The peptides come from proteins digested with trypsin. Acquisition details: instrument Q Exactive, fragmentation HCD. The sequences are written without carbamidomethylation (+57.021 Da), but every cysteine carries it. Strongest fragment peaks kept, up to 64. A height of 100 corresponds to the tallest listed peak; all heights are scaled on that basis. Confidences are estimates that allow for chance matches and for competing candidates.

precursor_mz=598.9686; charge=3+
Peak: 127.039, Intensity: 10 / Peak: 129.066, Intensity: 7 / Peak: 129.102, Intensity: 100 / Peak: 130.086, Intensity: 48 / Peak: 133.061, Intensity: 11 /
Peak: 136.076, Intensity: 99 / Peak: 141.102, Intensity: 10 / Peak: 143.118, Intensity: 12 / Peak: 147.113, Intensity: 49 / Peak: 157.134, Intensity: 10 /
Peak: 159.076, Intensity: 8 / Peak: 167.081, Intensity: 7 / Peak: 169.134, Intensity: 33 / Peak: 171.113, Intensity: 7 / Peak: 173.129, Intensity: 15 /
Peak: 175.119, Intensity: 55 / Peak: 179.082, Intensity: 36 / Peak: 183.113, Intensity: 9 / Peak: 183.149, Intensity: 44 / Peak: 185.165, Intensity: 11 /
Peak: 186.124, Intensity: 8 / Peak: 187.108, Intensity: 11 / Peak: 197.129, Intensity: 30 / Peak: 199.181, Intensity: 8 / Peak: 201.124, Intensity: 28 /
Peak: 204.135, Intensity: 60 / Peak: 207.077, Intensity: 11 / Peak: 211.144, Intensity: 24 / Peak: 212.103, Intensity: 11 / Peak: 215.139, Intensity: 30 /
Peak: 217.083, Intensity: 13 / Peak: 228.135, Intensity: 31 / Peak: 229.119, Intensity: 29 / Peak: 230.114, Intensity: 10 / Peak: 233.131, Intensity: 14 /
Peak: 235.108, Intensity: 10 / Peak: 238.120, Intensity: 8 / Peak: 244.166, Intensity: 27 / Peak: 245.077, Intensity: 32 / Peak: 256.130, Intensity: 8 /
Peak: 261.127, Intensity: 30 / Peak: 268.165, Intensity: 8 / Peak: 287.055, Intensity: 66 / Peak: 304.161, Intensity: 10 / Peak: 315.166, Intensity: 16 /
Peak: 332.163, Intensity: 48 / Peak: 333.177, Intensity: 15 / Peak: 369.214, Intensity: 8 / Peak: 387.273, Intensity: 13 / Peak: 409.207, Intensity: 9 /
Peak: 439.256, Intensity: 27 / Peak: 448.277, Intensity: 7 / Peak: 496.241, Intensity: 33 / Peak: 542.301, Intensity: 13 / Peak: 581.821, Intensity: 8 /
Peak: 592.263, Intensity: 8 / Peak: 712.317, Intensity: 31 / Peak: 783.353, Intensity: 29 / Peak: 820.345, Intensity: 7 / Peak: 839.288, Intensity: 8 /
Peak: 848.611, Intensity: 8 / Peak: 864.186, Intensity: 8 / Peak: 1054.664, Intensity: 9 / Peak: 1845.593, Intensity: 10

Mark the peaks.
y1-18	129.10
y1-17	130.09
imm(Y)	136.08
y1	147.11
y2-18	186.12
y2-17	187.11
b2-64	197.13
y2	204.14
a2	233.13
b2	261.13
b3-64	268.17
y3-18	315.17
b3	332.16
y3	333.18
internal PILD	439.26
y4	496.24
b5	542.30
y6	712.32
y7	783.35

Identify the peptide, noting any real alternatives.
M(ox)IAPILDEIASEYEGK
How sure: secure, 99%
Competing matches: none

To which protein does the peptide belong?
Thioredoxin (trxA, A0A191W0X7), residues 38 to 53.

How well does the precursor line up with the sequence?
Compared with the calculated m/z (598.9658), the error amounts to +4.6 ppm.

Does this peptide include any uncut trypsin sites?
The peptide contains none.